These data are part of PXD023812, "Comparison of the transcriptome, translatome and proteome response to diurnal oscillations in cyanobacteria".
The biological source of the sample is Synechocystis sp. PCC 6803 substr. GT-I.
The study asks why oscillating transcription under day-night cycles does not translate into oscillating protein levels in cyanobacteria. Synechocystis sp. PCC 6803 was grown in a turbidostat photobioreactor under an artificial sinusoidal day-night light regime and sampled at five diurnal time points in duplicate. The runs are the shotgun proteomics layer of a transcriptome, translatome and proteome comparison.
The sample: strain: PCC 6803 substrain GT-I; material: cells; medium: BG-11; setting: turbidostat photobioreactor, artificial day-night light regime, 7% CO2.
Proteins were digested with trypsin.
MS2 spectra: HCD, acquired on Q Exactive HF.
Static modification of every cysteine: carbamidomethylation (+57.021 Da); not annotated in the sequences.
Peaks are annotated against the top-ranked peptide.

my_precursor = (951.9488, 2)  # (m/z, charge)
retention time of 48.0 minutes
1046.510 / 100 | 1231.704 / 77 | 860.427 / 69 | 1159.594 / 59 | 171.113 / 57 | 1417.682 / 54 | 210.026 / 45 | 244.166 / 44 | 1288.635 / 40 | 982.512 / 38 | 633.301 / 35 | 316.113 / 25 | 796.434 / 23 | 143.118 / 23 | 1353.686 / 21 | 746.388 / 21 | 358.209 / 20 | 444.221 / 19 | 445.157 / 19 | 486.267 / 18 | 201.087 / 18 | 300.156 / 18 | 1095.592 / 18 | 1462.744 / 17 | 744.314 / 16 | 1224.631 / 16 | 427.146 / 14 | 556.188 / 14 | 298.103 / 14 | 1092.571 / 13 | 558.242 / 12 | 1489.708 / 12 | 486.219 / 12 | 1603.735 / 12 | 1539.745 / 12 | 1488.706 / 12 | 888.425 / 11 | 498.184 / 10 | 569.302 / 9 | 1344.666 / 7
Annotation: 1046.510 -> y8 | 860.427 -> y7 | 1159.594 -> y9 | 171.113 -> b2 | 1417.682 -> y11 | 244.166 -> y2 | 1288.635 -> y10 | 982.512 -> y8-CH4SO | 633.301 -> y5 | 316.113 -> int(AEN(+0.98)) | 796.434 -> y7-CH4SO | 143.118 -> a2 | 1353.686 -> y11-CH4SO | 746.388 -> y6 | 358.209 -> y3 | 445.157 -> int(EN(+0.98)AE) | 486.267 -> y4 | 201.087 -> int(AE) | 300.156 -> b3 | 1095.592 -> y9-CH4SO | 1224.631 -> y10-CH4SO | 298.103 -> int(AEN(+0.98)-H2O) | 1489.708 -> y12 isotope | 486.219 -> b5 | 1603.735 -> y13 | 1539.745 -> y13-CH4SO | 1488.706 -> y12 | 569.302 -> y5-CH4SO
Putative peptide: VAEN(+0.98)AEELWNLM(+15.99)QNPK (0.95)
PTMs: deamidation on N4 and oxidation on M12; Calculated monoisotopic mass: 1901.8829 Da; Explained intensity: 76%; Source protein: Ferredoxin--NADP reductase (petH, Q55318); Protein positions: 350-365; Measured neutral mass: 1901.883 Da; Residues whose order the peaks leave open: V1-A2, P15-K16